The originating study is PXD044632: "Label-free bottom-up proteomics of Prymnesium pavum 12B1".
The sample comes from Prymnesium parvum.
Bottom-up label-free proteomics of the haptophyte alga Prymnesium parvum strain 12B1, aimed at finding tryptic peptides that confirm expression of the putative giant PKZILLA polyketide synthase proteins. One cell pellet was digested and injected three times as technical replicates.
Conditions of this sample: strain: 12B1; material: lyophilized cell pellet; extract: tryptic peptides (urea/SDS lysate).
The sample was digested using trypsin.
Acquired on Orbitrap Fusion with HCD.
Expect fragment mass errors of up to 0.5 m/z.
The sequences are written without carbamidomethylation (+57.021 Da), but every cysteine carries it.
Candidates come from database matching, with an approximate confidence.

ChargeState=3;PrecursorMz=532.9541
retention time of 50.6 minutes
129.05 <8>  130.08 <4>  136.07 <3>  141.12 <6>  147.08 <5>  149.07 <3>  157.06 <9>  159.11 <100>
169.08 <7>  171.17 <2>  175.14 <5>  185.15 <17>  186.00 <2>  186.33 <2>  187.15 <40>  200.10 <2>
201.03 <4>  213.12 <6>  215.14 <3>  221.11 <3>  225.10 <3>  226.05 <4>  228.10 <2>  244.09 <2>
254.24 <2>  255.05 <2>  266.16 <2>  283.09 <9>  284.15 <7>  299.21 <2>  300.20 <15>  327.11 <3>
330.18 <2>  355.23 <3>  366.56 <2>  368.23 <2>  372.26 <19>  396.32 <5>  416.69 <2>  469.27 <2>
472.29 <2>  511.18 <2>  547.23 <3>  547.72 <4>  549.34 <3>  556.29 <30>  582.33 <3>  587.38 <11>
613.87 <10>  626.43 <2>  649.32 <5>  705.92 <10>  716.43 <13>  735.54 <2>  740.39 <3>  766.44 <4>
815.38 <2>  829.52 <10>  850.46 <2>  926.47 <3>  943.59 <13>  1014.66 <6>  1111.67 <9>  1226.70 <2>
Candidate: SVLADPANLESKPQK (99%)
Modifications: none
Theoretical neutral mass: 1595.8519 Da
Bonds covered: 12 of 14
Protein match: Acetyl-CoA carboxylase (AB1Y20_000719, A0AB34K683)
Position in protein: 1882-1896
Taxon: Prymnesium parvum
Observed mass: 1595.840 Da
Residues the ladder does not order: S1-V2, P13-Q14
Peak assignments:
129.05 <8> [?]  130.08 <4> [?]  136.07 <3> [?]  141.12 <6> [?]  147.08 <5> [y1]  149.07 <3> [?]  157.06 <9> [?]  159.11 <100> [a2]
169.08 <7> [b2-H2O]  171.17 <2> [?]  175.14 <5> [?]  185.15 <17> [?]  186.00 <2> [?]  186.33 <2> [?]  187.15 <40> [b2]  200.10 <2> [?]
201.03 <4> [?]  213.12 <6> [?]  215.14 <3> [?]  221.11 <3> [?]  225.10 <3> [?]  226.05 <4> [?]  228.10 <2> [?]  244.09 <2> [?]
254.24 <2> [?]  255.05 <2> [?]  266.16 <2> [?]  283.09 <9> [?]  284.15 <7> [?]  299.21 <2> [?]  300.20 <15> [b3]  327.11 <3> [?]
330.18 <2> [?]  355.23 <3> [y3-NH3]  366.56 <2> [?]  368.23 <2> [?]  372.26 <19> [y3]  396.32 <5> [?]  416.69 <2> [?]  469.27 <2> [?]
472.29 <2> [y8++]  511.18 <2> [?]  547.23 <3> [?]  547.72 <4> [?]  549.34 <3> [b11++]  556.29 <30> [y10++]  582.33 <3> [?]  587.38 <11> [y5]
613.87 <10> [?]  626.43 <2> [?]  649.32 <5> [y12++]  705.92 <10> [y13++]  716.43 <13> [y6]  735.54 <2> [?]  740.39 <3> [?]  766.44 <4> [?]
815.38 <2> [?]  829.52 <10> [y7]  850.46 <2> [?]  926.47 <3> [?]  943.59 <13> [y8]  1014.66 <6> [y9]  1111.67 <9> [y10]  1226.70 <2> [y11]